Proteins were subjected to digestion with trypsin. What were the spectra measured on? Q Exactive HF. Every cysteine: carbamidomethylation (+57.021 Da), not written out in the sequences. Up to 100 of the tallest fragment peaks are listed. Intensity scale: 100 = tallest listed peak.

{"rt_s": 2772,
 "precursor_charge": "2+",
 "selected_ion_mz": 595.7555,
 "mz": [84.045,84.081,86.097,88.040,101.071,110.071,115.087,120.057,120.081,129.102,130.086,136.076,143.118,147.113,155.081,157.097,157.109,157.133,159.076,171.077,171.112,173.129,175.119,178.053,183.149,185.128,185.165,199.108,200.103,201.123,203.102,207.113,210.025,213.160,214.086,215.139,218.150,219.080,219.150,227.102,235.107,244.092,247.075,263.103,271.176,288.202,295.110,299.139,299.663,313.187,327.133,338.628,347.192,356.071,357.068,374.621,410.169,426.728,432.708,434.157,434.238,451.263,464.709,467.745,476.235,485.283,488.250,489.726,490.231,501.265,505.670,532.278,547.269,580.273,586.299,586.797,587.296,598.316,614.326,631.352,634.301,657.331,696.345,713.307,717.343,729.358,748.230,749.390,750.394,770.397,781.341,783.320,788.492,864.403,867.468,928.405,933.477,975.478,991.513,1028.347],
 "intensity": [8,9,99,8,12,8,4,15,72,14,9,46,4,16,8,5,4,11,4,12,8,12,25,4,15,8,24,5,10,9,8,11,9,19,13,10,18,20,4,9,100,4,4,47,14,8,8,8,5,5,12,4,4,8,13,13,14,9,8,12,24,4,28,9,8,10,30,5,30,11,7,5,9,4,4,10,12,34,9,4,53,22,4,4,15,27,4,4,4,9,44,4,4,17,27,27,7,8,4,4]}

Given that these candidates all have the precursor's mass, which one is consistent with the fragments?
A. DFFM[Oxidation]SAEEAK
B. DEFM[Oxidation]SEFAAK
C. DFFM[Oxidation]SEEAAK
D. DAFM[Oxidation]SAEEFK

Option A.

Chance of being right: 0.99
What each peak is:
a2 235.107
imm. F 120.081
y6 634.301
b2 263.103
y7 781.341
y8++ 464.709
y8 928.405
y2 218.150
y8-CH4SO 864.403
y1 147.113
y7-CH4SO 717.343
b3 410.169
y1-H2O 129.102
y2-NH3 201.123
y1-NH3 130.086
y5 547.269
imm. K-NH3 84.081
a1 88.040
y8-CH4SO++ 432.708
y4 476.235
imm. E-H2O 84.045
y3 347.192